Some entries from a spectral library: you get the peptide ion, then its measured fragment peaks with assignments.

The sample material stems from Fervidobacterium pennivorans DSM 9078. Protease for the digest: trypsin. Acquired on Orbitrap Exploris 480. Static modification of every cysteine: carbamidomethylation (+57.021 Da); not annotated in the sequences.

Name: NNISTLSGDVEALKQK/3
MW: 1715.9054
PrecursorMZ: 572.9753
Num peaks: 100
129.066 33
129.102 266 y1-H2O
130.087 57 y1-NH3
136.076 39
142.061 41
143.081 95
147.113 66 y1
161.092 64 int. ST-CO
167.045 41
170.056 45
171.076 51 int. ST-H2O
173.128 74 int. IS-CO
184.072 339
186.087 81
187.109 33
187.144 378 int. TL-CO
189.087 168 int. ST
195.040 128
200.140 85 int. NI-CO
201.098 140 a2
201.123 130 int. IS
212.066 409 b2-NH3
215.139 85 int. TL
226.553 453
228.136 32 int. NI
229.093 999 b2
240.133 82
242.187 46 int. LK
257.159 71 y2-H2O
258.143 117 y2-NH3
260.087 98 int. SGD
266.115 42
275.171 105 y2
280.130 91
284.160 256 int. IST-H2O
297.156 83
302.171 61 int. IST
308.124 36
314.181 43 a3
325.150 121 b3-NH3
331.163 32
342.176 226 b3
373.171 41 int. LSGD
377.142 38
385.257 32 y3-H2O
403.266 184 y3
408.254 61 y7^2+
412.182 66 b4-NH3
435.266 34
457.200 33
488.210 39
494.272 96 y9^2+
495.222 32
516.350 113 y4
523.609 34
526.265 85
526.765 90
537.794 295 y10^2+
550.287 36
559.234 58
561.256 38
563.282 57
564.312 49
585.328 38 y11-H2O^2+
587.391 187 y5
594.333 225 y11^2+
636.354 38 y12-NH3^2+
644.855 116 y12^2+
646.323 54
647.322 58
651.836 44
661.851 49
664.331 77
672.322 60
679.359 94 y13-H2O^2+
680.345 43
683.824 66
686.846 63
688.376 266 y13^2+
714.357 34
716.430 274 y6
719.338 59
722.376 47
722.865 81
745.413 44
754.371 54
755.365 59
777.420 38
807.430 56
815.496 116 y7
841.443 32
928.474 82
930.514 125 y8
970.519 37 y9-NH3
987.541 454 y9
1051.518 53
1052.528 88
1074.577 636 y10
1187.664 109 y11
1288.705 38 y12
Match probability: 99%